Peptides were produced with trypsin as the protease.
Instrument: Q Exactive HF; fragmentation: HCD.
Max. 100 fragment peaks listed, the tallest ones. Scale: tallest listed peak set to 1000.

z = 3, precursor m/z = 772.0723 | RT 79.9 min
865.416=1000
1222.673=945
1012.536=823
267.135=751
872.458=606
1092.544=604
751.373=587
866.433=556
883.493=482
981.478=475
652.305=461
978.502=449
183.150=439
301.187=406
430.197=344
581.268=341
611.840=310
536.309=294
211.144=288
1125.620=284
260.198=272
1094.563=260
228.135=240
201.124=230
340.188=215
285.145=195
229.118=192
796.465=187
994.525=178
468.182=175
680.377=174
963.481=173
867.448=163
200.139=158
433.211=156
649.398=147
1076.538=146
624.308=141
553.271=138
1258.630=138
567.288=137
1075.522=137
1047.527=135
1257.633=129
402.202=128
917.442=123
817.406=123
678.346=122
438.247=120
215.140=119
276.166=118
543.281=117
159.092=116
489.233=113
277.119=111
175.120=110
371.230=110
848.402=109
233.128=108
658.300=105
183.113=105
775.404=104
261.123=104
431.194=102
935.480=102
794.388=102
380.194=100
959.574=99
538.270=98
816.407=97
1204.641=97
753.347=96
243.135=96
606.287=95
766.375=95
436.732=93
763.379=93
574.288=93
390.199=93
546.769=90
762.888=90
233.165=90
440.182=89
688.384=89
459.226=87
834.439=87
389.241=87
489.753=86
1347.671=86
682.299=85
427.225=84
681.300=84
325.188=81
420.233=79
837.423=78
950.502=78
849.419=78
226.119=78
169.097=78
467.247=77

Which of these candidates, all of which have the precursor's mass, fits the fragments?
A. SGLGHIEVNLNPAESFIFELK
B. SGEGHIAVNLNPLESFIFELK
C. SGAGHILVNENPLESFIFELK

B
b and y ions matched in the spectrum: 8 for A, 20 for B and 15 for C.

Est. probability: 99%
Ions assigned:
m/z 183.150: int. PL-CO
m/z 200.139: int. NL-CO
m/z 211.144: int. PL
m/z 215.140: int. LE-CO
m/z 228.135: int. NL
m/z 243.135: int. LE
m/z 260.198: y2
m/z 277.119: int. FE
m/z 325.188: int. LNP
m/z 340.188: int. PLE
m/z 371.230: y3-H2O
m/z 389.241: y3
m/z 433.211: b9++
m/z 468.182: b5
m/z 489.753: b10++
m/z 536.309: y4
m/z 546.769: b11++
m/z 553.271: a6
m/z 574.288: int. PLESF
m/z 581.268: b6
m/z 611.840: y10++
m/z 624.308: a7
m/z 649.398: y5
m/z 652.305: b7
m/z 751.373: b8
m/z 796.465: y6
m/z 837.423: a9
m/z 865.416: b9
m/z 883.493: y7
m/z 950.502: a10
m/z 978.502: b10
m/z 994.525: y8-H2O
m/z 1012.536: y8
m/z 1075.522: b11-NH3
m/z 1092.544: b11
m/z 1125.620: y9
m/z 1222.673: y10